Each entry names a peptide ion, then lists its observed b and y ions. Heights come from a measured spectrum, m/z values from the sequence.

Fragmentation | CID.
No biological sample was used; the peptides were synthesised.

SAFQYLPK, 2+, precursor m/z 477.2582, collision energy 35
147.113:300 (y1);
159.076:1400 (b2);
244.166:4700 (y2);
260.660:500 (y4²⁺);
306.145:900 (b3);
357.250:1100 (y3);
398.224:10000 (y6²⁺);
434.203:1300 (b4);
520.313:1801 (y4);
597.267:700 (b5);
648.372:2500 (y5);
710.351:4600 (b6);
795.440:7998 (y6);
807.404:400 (b7);
866.477:100 (y7)

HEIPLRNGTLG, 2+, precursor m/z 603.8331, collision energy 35
267.109:3000 (b2);
373.719:200 (b6²⁺);
380.193:2700 (b3);
414.240:400 (y8²⁺);
430.741:300 (b7²⁺);
459.251:200 (b8²⁺);
461.235:200 (y5);
470.782:700 (y9²⁺);
477.246:100 (b4);
509.775:2300 (b9²⁺);
535.304:200 (y10²⁺);
566.317:3899 (b10²⁺);
590.330:400 (b5);
617.337:300 (y6);
730.421:200 (y7);
746.431:300 (b6);
827.473:10000 (y8);
917.495:100 (b8);
940.557:4800 (y9);
1018.543:300 (b9);
1069.600:1400 (y10)

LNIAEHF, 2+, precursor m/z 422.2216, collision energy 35
166.086:1700 (y1);
228.134:8799 (b2);
303.145:1500 (y2);
308.658:400 (y5²⁺);
339.682:300 (b6²⁺);
341.218:3101 (b3);
365.680:200 (y6²⁺);
412.255:500 (b4);
432.188:2500 (y3);
503.225:9102 (y4);
541.298:200 (b5);
616.309:10000 (y5);
678.357:500 (b6);
730.352:1400 (y6)

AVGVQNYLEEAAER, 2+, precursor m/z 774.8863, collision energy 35
228.134:400 (b3);
304.162:1100 (y2);
327.203:1300 (b4);
375.199:2200 (y3);
446.236:2600 (y4);
455.261:800 (b5);
569.304:700 (b6);
575.278:4199 (y5);
611.789:2200 (y10²⁺);
661.323:900 (y11²⁺);
689.833:3701 (y12²⁺);
704.321:6802 (y6);
732.367:1600 (b7);
739.368:900 (y13²⁺);
817.405:10000 (y7);
845.452:1000 (b8);
974.494:1000 (b9);
980.468:4500 (y8);
1094.511:8501 (y9);
1103.537:1000 (b10);
1174.574:900 (b11);
1222.570:8999 (y10);
1245.611:600 (b12);
1321.638:300 (y11);
1374.654:500 (b13);
1378.660:1500 (y12)

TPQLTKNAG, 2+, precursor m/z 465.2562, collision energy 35
147.076:300 (y2);
199.108:1100 (b2);
261.119:500 (y3);
327.166:600 (b3);
335.200:100 (b6²⁺);
366.206:1801 (y7²⁺);
389.214:1700 (y4);
392.222:600 (b7²⁺);
414.732:10000 (y8²⁺);
427.740:4800 (b8²⁺);
440.250:2400 (b4);
490.262:4299 (y5);
541.298:1600 (b5);
603.346:3101 (y6);
669.393:1600 (b6);
731.405:1801 (y7);
783.436:700 (b7);
828.457:100 (y8)

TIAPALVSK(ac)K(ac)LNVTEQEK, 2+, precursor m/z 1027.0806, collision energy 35
404.214:500 (y3);
454.266:100 (b5);
533.257:900 (y4);
567.350:400 (b6);
634.304:3201 (y5);
666.419:700 (b7);
710.432:100 (b13²⁺);
733.373:1100 (y6);
753.451:100 (b8);
800.451:200 (y13²⁺);
847.416:4299 (y7);
884.496:10000 (y15²⁺);
920.015:5000 (y16²⁺);
923.556:600 (b9);
954.028:300 (b17²⁺);
960.500:2800 (y8);
1093.662:1100 (b10);
1130.605:2800 (y9);
1206.746:1400 (b11);
1300.711:1200 (y10);
1320.789:600 (b12);
1387.743:5400 (y11);
1419.857:2300 (b13);
1486.811:1899 (y12);
1520.905:700 (b14);
1599.895:500 (y13);
1649.947:500 (b15);
1767.985:300 (y15);
1778.006:300 (b16);
1907.048:300 (b17)

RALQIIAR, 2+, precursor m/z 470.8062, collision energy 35
175.119:8398 (y1);
228.146:500 (b2);
235.148:200 (b4²⁺);
246.156:1200 (y2);
291.690:500 (b5²⁺);
341.230:1100 (b3);
348.232:800 (b6²⁺);
357.237:500 (y6²⁺);
359.240:1700 (y3);
383.750:900 (b7²⁺);
392.756:200 (y7²⁺);
582.372:8301 (b5);
600.383:2500 (y5);
695.456:7700 (b6);
713.467:5098 (y6);
766.493:10000 (b7);
784.504:8198 (y7)

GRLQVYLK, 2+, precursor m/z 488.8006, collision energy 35
147.113:1200 (y1);
214.130:300 (b2);
260.197:2100 (y2);
277.674:200 (b5²⁺);
327.214:200 (b3);
359.206:800 (b6²⁺);
415.748:500 (b7²⁺);
423.260:2500 (y3);
455.272:900 (b4);
460.290:400 (y7²⁺);
522.329:600 (y4);
554.341:3799 (b5);
650.387:300 (y5);
717.404:8501 (b6);
763.471:1000 (y6);
830.488:10000 (b7)

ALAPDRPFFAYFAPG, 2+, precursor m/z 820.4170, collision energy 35
244.129:200 (y3);
554.261:200 (y5);
624.346:200 (b6);
625.298:600 (y6);
692.838:900 (y12²⁺);
698.856:3301 (b12²⁺);
728.356:400 (y13²⁺);
734.375:10000 (b13²⁺);
782.901:600 (b14²⁺);
1015.536:300 (b9);
1016.488:200 (y9);
1086.573:500 (b10);
1249.636:500 (b11);
1396.705:800 (b12);
1467.742:5698 (b13)

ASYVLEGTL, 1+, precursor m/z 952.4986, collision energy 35
322.140:308 (b3);
419.214:154 (y4);
421.208:923 (b4);
532.298:2769 (y5);
534.292:2615 (b5);
631.366:1538 (y6);
663.335:4614 (b6);
720.356:2461 (b7);
794.429:1077 (y7);
821.404:10000 (b8)